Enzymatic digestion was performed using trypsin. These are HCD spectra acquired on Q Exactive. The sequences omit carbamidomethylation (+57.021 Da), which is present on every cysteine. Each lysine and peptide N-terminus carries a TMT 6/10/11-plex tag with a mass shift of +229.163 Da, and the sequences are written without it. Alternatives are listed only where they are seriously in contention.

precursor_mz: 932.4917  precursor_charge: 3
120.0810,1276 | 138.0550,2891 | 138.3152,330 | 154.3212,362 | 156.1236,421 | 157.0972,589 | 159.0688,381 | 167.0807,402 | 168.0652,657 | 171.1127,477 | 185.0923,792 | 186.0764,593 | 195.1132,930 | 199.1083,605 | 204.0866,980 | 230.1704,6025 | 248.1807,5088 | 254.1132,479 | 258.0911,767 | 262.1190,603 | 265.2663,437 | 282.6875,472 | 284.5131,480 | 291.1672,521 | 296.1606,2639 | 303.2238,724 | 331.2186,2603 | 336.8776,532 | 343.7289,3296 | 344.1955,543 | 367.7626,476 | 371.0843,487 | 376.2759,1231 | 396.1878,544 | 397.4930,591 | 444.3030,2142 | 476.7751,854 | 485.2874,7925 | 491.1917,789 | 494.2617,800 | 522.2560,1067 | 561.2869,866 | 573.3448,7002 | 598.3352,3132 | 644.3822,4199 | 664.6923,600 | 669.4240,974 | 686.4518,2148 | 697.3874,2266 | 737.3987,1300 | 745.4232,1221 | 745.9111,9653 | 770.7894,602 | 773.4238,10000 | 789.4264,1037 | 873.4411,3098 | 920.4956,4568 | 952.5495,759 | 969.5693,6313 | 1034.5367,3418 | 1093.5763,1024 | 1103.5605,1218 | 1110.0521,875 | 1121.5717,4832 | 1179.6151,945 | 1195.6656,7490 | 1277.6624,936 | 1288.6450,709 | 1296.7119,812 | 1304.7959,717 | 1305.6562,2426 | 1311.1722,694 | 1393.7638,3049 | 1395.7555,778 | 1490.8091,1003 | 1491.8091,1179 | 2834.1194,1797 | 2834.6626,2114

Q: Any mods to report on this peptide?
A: No reportable modification.

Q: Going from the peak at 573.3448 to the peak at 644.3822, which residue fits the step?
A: Measured gap 71.0374 versus residue mass 71.0371: a match to alanine (A).

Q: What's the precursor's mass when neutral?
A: That works out to 2794.453 Da: (m/z − 1.00728) × 3.

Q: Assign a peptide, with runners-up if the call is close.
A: TLEAEFNSPSPPTPEPGEGPRK
How sure: high

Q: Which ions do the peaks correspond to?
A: 120.0810: immonium F; 157.0972: internal SP-CO; 167.0807: internal SP-H2O; 171.1127: internal PT-CO; 185.0923: internal SP; 195.1132: internal PP; 199.1083: internal PT; 230.1704: whole tag; 262.1190: internal FN; 296.1606: internal PPT; 303.2238: a(1); 331.2186: b(1); 343.7289: y(4)++; 376.2759: y(1); 444.3030: b(2); 476.7751: y(7)-NH3++; 485.2874: y(7)++; 522.2560: internal PPTPE; 573.3448: b(3); 598.3352: y(9)++; 644.3822: b(4); 669.4240: y(4)-NH3; 686.4518: y(4); 697.3874: y(11)++; 737.3987: y(12)-NH3++; 745.9111: y(12)++; 773.4238: b(5); 789.4264: y(13)++; 920.4956: b(6); 952.5495: y(7)-NH3; 969.5693: y(7); 1034.5367: b(7); 1093.5763: a(8); 1103.5605: b(8)-H2O; 1121.5717: b(8); 1195.6656: y(9); 1277.6624: a(10); 1296.7119: y(10); 1305.6562: b(10); 1393.7638: y(11); 1490.8091: y(12); 1491.8091: y(12) M+1

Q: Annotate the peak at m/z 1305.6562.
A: That's b(10) at m/z 1305.6562, in other words the first 10 residues (TLEAEFNSPS), charge 1+.

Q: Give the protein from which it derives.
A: Shootin-1 (SHTN1, A0MZ66), residues 525 to 546.

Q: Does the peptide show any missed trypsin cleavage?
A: Yes: after R21 (1 in all).

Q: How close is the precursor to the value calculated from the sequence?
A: Theoretical m/z = 932.4920, thus error = -0.4 ppm.